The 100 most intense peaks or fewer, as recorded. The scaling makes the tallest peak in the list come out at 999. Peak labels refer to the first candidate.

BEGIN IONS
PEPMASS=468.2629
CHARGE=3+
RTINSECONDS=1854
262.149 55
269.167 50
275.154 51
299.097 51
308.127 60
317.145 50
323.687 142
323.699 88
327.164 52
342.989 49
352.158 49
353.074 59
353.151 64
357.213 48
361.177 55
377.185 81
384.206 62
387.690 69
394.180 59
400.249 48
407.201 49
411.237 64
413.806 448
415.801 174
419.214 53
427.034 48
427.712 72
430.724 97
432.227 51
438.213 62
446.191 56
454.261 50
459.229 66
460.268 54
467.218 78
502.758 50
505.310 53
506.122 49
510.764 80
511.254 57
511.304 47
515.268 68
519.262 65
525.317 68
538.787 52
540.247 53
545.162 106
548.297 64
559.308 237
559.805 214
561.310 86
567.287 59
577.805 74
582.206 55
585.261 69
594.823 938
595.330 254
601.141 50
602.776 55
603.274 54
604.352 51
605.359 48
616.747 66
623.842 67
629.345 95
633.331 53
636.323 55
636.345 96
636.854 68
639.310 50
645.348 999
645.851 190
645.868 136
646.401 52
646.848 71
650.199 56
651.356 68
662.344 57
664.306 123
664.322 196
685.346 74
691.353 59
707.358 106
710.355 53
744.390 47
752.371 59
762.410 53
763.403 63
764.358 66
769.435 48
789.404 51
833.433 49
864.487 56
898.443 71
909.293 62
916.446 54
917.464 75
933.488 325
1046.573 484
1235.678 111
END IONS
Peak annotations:
933.488,y8
1046.573,y9
559.308,y10++
594.823,y11++
645.348,y12++
357.213,b4
629.345,y5-NH3
636.345,y12-H2O++
559.805,y10++ iso1
595.330,y11++ iso1
645.851,y12++ iso1
Call: ITAALATDAFRPR (99%)
Modified residues: none
Elemental formula: C62H103N19O18
Error: -4.3 ppm
Bond coverage: 5 of 12
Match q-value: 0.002
Protein match: Uronate isomerase (uxaC, B8H5V4)
Protein positions: 143-155
Protein's organism: Caulobacter vibrioides

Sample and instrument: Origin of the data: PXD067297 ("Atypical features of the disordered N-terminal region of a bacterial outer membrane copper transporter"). The biological material was derived from Caulobacter vibrioides NA1000. Conditions of this sample: strain: NA1000; medium: PYE. Enzymatic digestion was performed using trypsin. Instrument of acquisition: timsTOF Pro.